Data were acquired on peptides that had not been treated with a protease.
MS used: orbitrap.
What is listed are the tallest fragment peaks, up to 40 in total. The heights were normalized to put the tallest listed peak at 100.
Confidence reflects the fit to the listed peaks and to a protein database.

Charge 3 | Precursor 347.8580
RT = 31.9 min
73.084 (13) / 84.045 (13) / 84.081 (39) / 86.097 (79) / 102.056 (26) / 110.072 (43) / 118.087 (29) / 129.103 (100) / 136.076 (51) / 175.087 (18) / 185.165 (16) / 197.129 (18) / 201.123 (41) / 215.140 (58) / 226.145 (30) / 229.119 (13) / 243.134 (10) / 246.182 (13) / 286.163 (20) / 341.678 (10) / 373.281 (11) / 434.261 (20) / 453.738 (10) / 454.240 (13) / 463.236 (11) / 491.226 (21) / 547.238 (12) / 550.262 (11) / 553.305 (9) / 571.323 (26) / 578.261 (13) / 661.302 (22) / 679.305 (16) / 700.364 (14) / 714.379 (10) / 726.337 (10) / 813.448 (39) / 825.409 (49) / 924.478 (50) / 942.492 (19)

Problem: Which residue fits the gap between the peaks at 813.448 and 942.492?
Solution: Spacing 129.044 -> glutamate (E), residue mass 129.043.

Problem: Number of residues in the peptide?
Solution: 9 residues.

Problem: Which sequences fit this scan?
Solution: VELEHSTKV - 99%

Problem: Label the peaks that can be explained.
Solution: 86.097 imm L/I, 215.140 internal EL-CO, 924.478 b_8, 110.072 imm H, 201.123 a_2, 813.448 y_7, 84.081 imm K-NH3, 118.087 y_1, 102.056 imm E, 571.323 y_5, 286.163 y_5++, 434.261 y_4, 942.492 y_8, 700.364 y_6, 454.240 internal HSTK, 229.119 b_2, 246.182 y_2, 84.045 imm E-H2O, 463.236 y_8-NH3++, 243.134 internal EL, 341.678 y_6-H2O++, 453.738 b_8-H2O++, 553.305 y_5-H2O

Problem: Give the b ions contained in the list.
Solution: b2 and b8.

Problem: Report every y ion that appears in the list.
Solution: y1, y2, y4, y5, y6, y7 and y8.

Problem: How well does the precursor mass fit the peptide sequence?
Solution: The error is +1.9 ppm relative to the theoretical m/z of 347.8574.

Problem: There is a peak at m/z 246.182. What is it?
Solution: m/z 246.182 is identified as y_2, representing the last 2 residues (KV), charge 1+.